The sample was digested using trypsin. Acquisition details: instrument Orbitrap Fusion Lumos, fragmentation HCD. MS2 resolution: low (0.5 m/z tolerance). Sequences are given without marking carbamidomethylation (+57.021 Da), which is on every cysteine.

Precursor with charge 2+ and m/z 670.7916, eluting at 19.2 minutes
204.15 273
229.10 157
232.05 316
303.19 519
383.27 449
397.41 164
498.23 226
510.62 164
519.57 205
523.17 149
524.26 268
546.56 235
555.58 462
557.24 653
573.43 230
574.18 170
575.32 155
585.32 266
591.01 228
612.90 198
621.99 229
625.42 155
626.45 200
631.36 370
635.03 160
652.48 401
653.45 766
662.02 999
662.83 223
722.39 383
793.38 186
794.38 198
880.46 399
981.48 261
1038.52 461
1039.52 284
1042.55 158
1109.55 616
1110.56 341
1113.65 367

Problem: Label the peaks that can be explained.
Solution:
383.27 y3 +HAR
498.23 y4 +D
585.32 y5 +S
722.39 y6 +H
793.38 y7 +A
397.41 y7^2
880.46 y8 +S
981.48 y9 +T
1038.52 y10 +G
1109.55 y11 +A
555.58 y11^2
591.01 y12^2 +A
232.05 b2 +CA
303.19 b3 +A
229.10 y2-17
204.15 a2
662.02 prec-18^2
1039.52 y10 isotope
1110.56 y11 isotope

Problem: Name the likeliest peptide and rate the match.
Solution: CAAGTSAHSDHAR - high

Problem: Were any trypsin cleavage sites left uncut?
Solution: None.

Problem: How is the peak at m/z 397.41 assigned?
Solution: The annotation at m/z 397.41 is y7^2, which stands for the last 7 residues (AHSDHAR), charge 2+.

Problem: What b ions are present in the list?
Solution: b2 and b3.